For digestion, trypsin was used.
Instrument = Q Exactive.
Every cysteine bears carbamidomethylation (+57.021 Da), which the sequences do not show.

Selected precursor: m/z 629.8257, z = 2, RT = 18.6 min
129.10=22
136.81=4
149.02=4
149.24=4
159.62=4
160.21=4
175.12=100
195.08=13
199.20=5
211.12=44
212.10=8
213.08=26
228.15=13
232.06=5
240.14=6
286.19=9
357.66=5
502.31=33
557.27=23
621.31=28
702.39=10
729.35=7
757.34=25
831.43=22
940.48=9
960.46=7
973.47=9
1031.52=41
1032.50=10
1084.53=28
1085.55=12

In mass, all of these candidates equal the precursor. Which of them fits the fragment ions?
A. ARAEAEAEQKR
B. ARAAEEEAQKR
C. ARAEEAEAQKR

Answer: C
b and y ion matches: 6 for A, 7 for B and 10 for C.

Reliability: high
Fragment matches:
175.12 y1
211.12 b2-NH3
228.15 b2
286.19 y2-NH3
502.31 y4
557.27 b5
621.31 precursor-NH3^2+
702.39 y6
729.35 a7
757.34 b7
831.43 y7
960.46 y8
1031.52 y9
1084.53 b10